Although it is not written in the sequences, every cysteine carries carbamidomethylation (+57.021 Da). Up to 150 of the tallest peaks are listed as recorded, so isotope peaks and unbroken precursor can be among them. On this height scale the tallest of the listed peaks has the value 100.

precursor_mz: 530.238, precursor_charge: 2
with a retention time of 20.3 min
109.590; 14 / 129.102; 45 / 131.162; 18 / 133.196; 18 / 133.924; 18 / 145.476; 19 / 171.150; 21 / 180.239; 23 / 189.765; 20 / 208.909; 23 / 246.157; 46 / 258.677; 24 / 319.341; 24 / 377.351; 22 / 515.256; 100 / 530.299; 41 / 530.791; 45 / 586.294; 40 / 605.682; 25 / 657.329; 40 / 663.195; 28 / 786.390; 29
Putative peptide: GSEEAAPGDAR (0.99)
Modified residues: none
Chemical formula: C41H66N14O19
Calculated mass: 1058.4629 Da
Cleavages seen: 4 of 10
Protein match: Chloride intracellular channel protein 6 (CLIC6, Q96NY7)
Position in protein: 341-351
Species: Homo sapiens
Measured neutral mass: 1058.461 Da
Fragment annotation: 246.16 [y2], 515.26 [y5], 586.29 [y6], 657.33 [y7]

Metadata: The sample was obtained from Homo sapiens. The sample: material: retinal pigment epithelium, organelle-enriched fraction; clinical group: early AMD (Minnesota Grading System stage 2). Cleavage enzyme: trypsin. Tandem mass spectra were obtained on Orbitrap Fusion Lumos.